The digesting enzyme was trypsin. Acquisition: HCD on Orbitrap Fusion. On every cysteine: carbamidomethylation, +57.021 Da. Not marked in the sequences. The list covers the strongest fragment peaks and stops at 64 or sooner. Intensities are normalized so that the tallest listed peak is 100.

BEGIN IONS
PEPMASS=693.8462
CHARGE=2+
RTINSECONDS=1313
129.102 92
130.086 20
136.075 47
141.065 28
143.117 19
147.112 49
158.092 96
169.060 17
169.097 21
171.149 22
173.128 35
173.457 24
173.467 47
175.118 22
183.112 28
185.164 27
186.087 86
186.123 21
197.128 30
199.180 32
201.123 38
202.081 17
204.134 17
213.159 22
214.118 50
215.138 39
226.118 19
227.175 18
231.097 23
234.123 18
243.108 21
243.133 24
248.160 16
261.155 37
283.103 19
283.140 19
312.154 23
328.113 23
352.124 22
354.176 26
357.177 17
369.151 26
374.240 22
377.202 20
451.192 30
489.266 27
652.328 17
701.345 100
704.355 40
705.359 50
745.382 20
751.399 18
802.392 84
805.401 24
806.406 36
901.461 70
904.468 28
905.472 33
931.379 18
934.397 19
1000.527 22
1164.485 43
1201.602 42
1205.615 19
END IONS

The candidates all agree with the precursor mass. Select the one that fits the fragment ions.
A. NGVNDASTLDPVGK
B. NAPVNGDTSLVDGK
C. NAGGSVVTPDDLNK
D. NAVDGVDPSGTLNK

C. b and y ion matches: 2 for A, 5 for B, 11 for C and 5 for D.

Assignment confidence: confident, 99%
Matched peaks:
ion	m/z
y1-H2O	129.102
y1-NH3	130.086
y1	147.112
a2	158.092
b2-NH3	169.060
b2	186.087
int(GGS)	202.081
b3	243.108
y2	261.155
b4-NH3	283.103
int(PDD)	328.113
b5-H2O	369.151
y3	374.240
y4	489.266
y6	701.345
y7	802.392
y8	901.461
y9	1000.527
y12	1201.602